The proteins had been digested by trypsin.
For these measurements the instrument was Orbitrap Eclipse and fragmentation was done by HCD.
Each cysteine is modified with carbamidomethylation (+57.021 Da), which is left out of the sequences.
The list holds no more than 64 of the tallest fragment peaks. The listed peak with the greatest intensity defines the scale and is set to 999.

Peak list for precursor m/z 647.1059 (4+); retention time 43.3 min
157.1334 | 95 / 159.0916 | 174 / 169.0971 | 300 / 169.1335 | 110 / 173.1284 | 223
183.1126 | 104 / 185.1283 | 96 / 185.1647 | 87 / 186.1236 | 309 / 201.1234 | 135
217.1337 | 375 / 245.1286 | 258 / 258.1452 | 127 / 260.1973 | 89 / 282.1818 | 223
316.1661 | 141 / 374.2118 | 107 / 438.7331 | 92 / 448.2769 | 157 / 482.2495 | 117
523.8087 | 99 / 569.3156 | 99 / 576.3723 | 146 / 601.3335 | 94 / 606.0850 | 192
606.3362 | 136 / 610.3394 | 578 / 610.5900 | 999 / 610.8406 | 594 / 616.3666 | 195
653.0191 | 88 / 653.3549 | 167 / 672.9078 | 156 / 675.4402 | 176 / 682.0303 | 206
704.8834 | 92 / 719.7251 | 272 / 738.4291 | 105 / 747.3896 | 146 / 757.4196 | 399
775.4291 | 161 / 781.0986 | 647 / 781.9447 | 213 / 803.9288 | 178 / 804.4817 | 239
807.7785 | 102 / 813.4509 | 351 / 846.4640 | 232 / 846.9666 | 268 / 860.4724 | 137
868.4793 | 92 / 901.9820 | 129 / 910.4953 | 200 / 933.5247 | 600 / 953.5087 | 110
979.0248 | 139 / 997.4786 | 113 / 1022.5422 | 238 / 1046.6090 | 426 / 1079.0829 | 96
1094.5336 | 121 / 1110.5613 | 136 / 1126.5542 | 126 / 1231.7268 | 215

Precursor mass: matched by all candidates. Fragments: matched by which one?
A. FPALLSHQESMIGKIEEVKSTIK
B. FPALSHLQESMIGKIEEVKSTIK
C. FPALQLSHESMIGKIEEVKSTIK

A (FPALLSHQESMIGKIEEVKSTIK).

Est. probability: 99%
Ions assigned: internal-AL-CO at 157.1334 | internal-PA at 169.0971 | internal-LS-CO at 173.1284 | internal-LS-H2O at 183.1126 | internal-AL at 185.1283 | internal-GK at 186.1236 | internal-LS at 201.1234 | a2 at 217.1337 | b2 at 245.1286 | y2 at 260.1973 | internal-PAL at 282.1818 | b3 at 316.1661 | y4 at 448.2769 | y9(2+) at 523.8087 | y5 at 576.3723 | y22(4+) at 610.3394 | y22(4+) isotope at 610.5900 | y22(4+) 2nd isotope at 610.8406 | y11(2+) at 616.3666 | y17(3+) at 653.0191 | y17(3+) isotope at 653.3549 | y12(2+) at 672.9078 | y6 at 675.4402 | y18(3+) at 682.0303 | y19(3+) at 719.7251 | y13(2+) at 738.4291 | y20(3+) at 757.4196 | y21(3+) at 781.0986 | y14(2+) at 781.9447 | y7 at 804.4817 | y22(3+) at 813.4509 | y15(2+) at 846.4640 | y15(2+) isotope at 846.9666 | y16-NH3(2+) at 901.9820 | y16(2+) at 910.4953 | y8 at 933.5247 | y17(2+) at 979.0248 | y18(2+) at 1022.5422 | y9 at 1046.6090 | y19(2+) at 1079.0829 | b10 at 1110.5613 | y11 at 1231.7268